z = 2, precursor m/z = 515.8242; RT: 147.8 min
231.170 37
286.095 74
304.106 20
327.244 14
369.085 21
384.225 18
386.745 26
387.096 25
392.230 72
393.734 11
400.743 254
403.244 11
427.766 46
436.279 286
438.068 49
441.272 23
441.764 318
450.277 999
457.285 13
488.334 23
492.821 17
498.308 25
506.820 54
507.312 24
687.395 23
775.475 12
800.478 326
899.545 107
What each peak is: y2 +VL = 231.17, y7 = 775.48, b3 +VRF = 403.24, b6 +LGN = 687.40, b7 +L = 800.48, b7^2 = 400.74, b8 +V = 899.55, b8^2 = 450.28, y4-NH3 = 441.27, b7-NH3^2 = 392.23, b8-NH3^2 = 441.76, precursor-H2O^2 = 506.82, precursor-NH3^2 = 507.31, int GNLV = 384.23
Peptide: VRFLGNLVL [near certain, 99%]
Modified residues: none
Molecular formula: C49H83N13O11
Precursor mass error: +0.3 ppm
Backbone bonds with an ion: 5 of 8
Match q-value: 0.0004
Neutral mass: 1029.634 Da
Order not shown by the fragments: V1-R2, L4-N6

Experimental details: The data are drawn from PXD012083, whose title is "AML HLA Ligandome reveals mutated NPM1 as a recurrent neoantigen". Derived from Homo sapiens. Experimental condition: material: peripheral blood mononuclear cells; clinical group: acute myeloid leukemia; extract: HLA-bound peptides (immunoprecipitation). The workflow contained no protease digestion step. Ion dissociation was performed by CID.